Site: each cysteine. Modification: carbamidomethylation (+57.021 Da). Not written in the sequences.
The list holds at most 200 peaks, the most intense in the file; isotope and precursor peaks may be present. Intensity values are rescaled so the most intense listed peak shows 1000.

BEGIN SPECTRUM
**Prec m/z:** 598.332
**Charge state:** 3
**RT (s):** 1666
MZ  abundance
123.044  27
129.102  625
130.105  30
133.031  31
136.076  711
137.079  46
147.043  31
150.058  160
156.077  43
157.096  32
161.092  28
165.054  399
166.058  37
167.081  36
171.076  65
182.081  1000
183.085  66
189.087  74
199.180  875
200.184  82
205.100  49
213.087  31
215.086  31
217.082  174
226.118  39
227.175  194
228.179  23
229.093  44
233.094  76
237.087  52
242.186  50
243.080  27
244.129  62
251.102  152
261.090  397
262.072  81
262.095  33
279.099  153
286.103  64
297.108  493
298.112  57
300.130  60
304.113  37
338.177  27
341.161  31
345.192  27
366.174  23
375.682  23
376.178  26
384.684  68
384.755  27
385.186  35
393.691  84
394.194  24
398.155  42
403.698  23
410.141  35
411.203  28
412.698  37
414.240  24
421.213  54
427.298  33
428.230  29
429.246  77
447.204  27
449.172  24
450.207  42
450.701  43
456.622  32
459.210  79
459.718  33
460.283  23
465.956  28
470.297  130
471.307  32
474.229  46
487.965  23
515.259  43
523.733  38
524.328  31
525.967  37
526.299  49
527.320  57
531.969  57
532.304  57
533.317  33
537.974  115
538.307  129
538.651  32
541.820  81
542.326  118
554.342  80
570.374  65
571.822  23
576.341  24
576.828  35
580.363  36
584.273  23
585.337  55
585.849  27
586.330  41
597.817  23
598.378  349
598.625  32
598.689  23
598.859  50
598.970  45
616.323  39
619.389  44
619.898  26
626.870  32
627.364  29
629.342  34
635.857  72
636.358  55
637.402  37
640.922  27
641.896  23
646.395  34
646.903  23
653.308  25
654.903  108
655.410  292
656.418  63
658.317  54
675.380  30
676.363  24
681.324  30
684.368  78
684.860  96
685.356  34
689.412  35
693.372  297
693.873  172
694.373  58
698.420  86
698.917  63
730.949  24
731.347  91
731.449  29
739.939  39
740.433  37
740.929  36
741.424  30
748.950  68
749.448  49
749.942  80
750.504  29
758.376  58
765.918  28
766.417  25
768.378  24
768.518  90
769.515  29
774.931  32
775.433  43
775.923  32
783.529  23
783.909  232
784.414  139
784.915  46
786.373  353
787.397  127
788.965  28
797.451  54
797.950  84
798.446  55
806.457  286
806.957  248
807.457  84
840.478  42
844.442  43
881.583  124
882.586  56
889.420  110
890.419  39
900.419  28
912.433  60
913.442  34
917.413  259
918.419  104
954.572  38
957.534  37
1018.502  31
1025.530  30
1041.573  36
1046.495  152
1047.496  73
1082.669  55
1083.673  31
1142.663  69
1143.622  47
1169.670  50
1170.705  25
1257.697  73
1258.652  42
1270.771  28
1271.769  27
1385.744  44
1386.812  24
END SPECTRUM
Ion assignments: 182.08 y1, 297.11 y2, 398.16 y3, 783.91 y14++, 227.18 b2, 470.30 b4, 527.32 b5, 655.41 b6, 384.76 b7++, 881.58 b8, 619.39 b11++, 654.90 b12++, 698.42 b13++, 748.95 b14++, 806.46 b15++, 279.10 y2-H2O, 637.40 b6-H2O, 646.40 b12-NH3++, 689.41 b13-H2O++, 739.94 b14-H2O++, 797.45 b15-H2O++, 797.95 b15-NH3++, 199.18 a2, 161.09 int(ST-CO), 171.08 int(ST-H2O), 189.09 int(ST), 217.08 int(TD), 229.09 int(NN), 242.19 int(IK), 244.13 int(KD), 286.10 int(STD-H2O), 300.13 int(NNA), 304.11 int(STD), 429.25 int(KDGK), 136.08 immonium Y, 137.08 immonium Y 13C, 183.09 y1 13C, 200.18 a2 13C, 228.18 b2 13C, 298.11 y2 13C, 656.42 b6 13C, 698.92 b13++ 13C, 749.45 b14++ 13C, 784.41 y14++ 13C, 784.92 y14++ 13C2, 798.45 b15-NH3++ 13C, 806.96 b15++ 13C, 807.46 b15++ 13C2, 882.59 b8 13C
Leading candidate: LIKDGKLIKNNASTDY, 99%
PTMs: none | Intensity explained: 43% | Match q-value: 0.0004 | Order not shown by the fragments: K3-D4, K9-N11

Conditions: The material is from Homo sapiens. Digestion protease: chymotrypsin. Which instrument and fragmentation? Q Exactive and HCD.